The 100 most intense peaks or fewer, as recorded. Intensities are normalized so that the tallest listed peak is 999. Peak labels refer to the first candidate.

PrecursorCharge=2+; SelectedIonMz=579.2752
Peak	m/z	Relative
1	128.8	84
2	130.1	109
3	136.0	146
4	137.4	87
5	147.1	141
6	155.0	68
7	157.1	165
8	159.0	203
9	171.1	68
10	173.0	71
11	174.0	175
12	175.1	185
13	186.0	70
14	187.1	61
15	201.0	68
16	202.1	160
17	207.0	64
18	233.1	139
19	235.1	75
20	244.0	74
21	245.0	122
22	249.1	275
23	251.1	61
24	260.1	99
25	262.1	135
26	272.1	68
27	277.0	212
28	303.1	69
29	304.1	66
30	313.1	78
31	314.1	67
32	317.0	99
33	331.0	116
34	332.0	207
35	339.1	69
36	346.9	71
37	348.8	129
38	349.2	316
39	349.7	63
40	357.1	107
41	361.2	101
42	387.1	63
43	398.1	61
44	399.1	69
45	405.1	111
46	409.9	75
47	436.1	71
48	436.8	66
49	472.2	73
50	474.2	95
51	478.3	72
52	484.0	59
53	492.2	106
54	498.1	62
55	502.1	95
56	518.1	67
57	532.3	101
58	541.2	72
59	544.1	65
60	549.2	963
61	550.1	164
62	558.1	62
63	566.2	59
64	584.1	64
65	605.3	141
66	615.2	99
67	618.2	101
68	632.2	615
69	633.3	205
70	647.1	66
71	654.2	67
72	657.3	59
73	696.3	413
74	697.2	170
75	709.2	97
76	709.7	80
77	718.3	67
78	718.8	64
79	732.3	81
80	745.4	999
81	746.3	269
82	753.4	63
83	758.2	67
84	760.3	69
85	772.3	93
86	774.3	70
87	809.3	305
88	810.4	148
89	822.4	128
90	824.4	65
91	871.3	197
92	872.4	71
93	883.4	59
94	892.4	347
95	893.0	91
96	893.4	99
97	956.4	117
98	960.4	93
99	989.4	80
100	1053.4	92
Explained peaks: y5 (549.2), y6 (696.3), b3 (349.2), y7 (809.3), b3-NH3 (332.0), y1 (175.1), a2 (174.0), y6 M+1 (697.2), y1-H2O (157.1), y5 M+1 (550.1), b2 (202.1), y7 M+1 (810.4), y2 (262.1), y6^2+ (348.8), y2-NH3 (245.0), y8 (956.4), b3-H2O (331.0), y4 (492.2), y3 (361.2), y4-H2O (474.2), y2-H2O (244.0)
Shortlist: {"NSFLM[+15.9949]GMVSR": "99%"}
Modifications: oxidation on M5
Calculated monoisotopic mass: 1156.5369 Da
Error: -0.9 ppm
Explained intensity: 33%
Protein: Glycogen synthase (glgA, Q113E3)
Residues: 271-280

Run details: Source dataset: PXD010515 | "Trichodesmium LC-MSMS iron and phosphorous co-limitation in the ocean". The sample under study is from Trichodesmium erythraeum IMS101. The sample: strain: IMS101. Proteolysis was carried out with trypsin. MS used: Orbitrap Fusion. Fragment masses are of low resolution, good to about 0.5 m/z.